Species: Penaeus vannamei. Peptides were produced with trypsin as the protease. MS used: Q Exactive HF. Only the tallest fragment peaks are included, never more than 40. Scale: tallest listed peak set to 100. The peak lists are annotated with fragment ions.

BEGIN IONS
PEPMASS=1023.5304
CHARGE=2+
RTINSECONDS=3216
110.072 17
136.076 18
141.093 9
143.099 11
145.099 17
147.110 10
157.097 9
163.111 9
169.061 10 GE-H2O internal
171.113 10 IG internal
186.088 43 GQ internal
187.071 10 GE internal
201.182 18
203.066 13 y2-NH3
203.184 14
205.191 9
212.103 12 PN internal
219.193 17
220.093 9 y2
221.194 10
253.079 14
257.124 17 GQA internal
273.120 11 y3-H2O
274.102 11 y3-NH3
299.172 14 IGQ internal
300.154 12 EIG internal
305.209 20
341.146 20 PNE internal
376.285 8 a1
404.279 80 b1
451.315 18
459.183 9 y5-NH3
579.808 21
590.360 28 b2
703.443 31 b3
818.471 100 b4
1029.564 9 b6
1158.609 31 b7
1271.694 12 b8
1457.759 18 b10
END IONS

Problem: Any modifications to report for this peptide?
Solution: Yes, modified as follows: an iTRAQ 8-plex tag on the N-terminus.

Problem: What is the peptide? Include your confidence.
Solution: (itraq8)-VWLDPNEIGEIGQANS (99%)

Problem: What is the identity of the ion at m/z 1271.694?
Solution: That's b8 at m/z 1271.694, in other words the first 8 residues (VWLDPNEI), charge 1+.

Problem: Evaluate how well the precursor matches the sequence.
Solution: Calculated m/z: 1023.5259; error: +4.4 ppm.

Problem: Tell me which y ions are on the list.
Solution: y2.